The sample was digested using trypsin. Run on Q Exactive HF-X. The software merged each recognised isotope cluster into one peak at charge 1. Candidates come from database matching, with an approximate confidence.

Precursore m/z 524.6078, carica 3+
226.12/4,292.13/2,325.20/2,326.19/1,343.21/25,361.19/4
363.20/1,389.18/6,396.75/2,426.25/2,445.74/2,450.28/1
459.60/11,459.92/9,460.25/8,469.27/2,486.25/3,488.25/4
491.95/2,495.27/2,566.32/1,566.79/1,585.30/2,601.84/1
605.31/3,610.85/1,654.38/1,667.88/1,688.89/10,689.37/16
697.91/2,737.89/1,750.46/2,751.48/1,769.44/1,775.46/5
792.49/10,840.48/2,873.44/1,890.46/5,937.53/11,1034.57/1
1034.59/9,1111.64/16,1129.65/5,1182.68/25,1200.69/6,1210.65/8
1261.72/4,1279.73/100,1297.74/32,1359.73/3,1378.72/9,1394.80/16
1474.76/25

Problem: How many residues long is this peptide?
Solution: The peptide has 14 residues.

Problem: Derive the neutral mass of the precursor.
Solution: It comes to 1570.802 Da, via (m/z − 1.00728) × 3.

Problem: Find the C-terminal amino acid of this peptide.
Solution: Arginine, written R.

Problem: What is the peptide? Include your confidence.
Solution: PPPAGYVPIRT(ph)PAR (0.99)

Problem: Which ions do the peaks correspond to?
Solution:
mz,ion
226.12,internal-PAG
292.13,internal-AGY
325.20,y3-H2O
343.21,y3
363.20,b4
389.18,internal-PAGY
396.75,y7-H3PO4++
426.25,y4-H3PO4
445.74,y7++
488.25,internal-PAGYV
491.95,precursor-H3PO4+++
495.27,y8++
566.32,b11-H3PO4++
585.30,internal-PPAGYV
605.31,y10++
688.89,y13-H3PO4++
737.89,y13++
792.49,y7-H3PO4
873.44,y7-NH3
890.46,y7
1111.64,y10-H3PO4
1182.68,y11-H3PO4
1279.73,y12-H3PO4
1474.76,y13